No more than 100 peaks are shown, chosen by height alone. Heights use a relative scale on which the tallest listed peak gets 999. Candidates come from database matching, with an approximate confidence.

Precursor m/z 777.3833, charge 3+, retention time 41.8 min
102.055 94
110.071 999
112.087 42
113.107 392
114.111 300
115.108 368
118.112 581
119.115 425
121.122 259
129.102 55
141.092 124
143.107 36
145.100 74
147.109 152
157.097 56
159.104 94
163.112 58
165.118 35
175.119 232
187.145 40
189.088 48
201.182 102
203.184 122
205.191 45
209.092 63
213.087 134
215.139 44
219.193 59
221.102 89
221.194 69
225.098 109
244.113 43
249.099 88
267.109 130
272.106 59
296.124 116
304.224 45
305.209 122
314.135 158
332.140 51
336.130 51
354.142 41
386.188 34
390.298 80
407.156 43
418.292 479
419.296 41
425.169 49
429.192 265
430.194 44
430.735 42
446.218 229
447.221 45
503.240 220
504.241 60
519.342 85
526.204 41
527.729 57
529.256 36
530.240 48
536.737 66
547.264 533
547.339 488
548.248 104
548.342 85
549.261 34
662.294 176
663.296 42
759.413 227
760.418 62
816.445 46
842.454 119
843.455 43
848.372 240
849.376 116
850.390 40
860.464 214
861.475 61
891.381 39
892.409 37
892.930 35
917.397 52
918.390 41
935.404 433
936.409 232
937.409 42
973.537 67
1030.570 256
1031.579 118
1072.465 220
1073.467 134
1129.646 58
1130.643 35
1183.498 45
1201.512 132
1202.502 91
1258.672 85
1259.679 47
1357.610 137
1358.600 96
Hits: {"[iTRAQ8plex]-IEPDTLGVEHSWDTPC[Propionamide]R": "probable, 90%"}
Modified residues: an iTRAQ 8-plex tag on the N-terminus and propionamide on C16; Theoretical neutral mass: 2329.1316 Da; Mass error: -1.5 ppm; Bonds covered: 14 of 16; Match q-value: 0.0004; Stretches of unproven order: P3-D4, P15-C16
Explained peaks: [(175.119, "y1"), (446.218, "y3"), (547.264, "y4"), (662.294, "y5"), (848.372, "y6"), (935.404, "y7"), (1072.465, "y8"), (536.737, "y8++"), (1201.512, "y9"), (1357.610, "y11"), (892.409, "y15++"), (418.292, "b1"), (547.339, "b2"), (759.413, "b4"), (860.464, "b5"), (973.537, "b6"), (1030.570, "b7"), (1129.646, "b8"), (1258.672, "b9"), (332.140, "y2-NH3"), (429.192, "y3-NH3"), (529.256, "y4-H2O"), (530.240, "y4-NH3"), (917.397, "y7-H2O"), (527.729, "y8-H2O++"), (1183.498, "y9-H2O"), (842.454, "b5-H2O"), (390.298, "a1"), (519.342, "a2"), (129.102, "internal GV-CO"), (157.097, "internal GV"), (187.145, "internal TL-CO"), (213.087, "internal PD"), (215.139, "internal TL"), (225.098, "internal HS"), (244.113, "internal PC[Propionamide]-CO"), (249.099, "internal EH-H2O"), (267.109, "internal EH"), (272.106, "internal PC[Propionamide]"), (296.124, "internal PDT-H2O"), (314.135, "internal PDT"), (336.130, "internal EHS-H2O"), (354.142, "internal EHS"), (526.204, "internal HSWD"), (102.055, "immonium E"), (110.071, "immonium H"), (112.087, "immonium R-NH3"), (113.107, "tag reporter"), (114.111, "tag reporter"), (115.108, "tag reporter"), (118.112, "tag reporter"), (119.115, "tag reporter"), (121.122, "tag reporter"), (419.296, "b1 isotope"), (430.194, "y3-NH3 isotope"), (447.221, "y3 isotope"), (548.342, "b2 isotope"), (663.296, "y5 isotope"), (760.418, "b4 isotope"), (843.455, "b5-H2O isotope"), (849.376, "y6 isotope"), (936.409, "y7 isotope"), (937.409, "y7 2nd isotope"), (1031.579, "b7 isotope"), (1073.467, "y8 isotope"), (1130.643, "b8 isotope"), (1259.679, "b9 isotope")]

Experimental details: The material is from Capra hircus. Conditions of this sample: strain: Anhui white goat; material: ovary; itraq mix: prepubertal and pubertal ovaries. The digestion used trypsin. MS instrument: Q Exactive HF.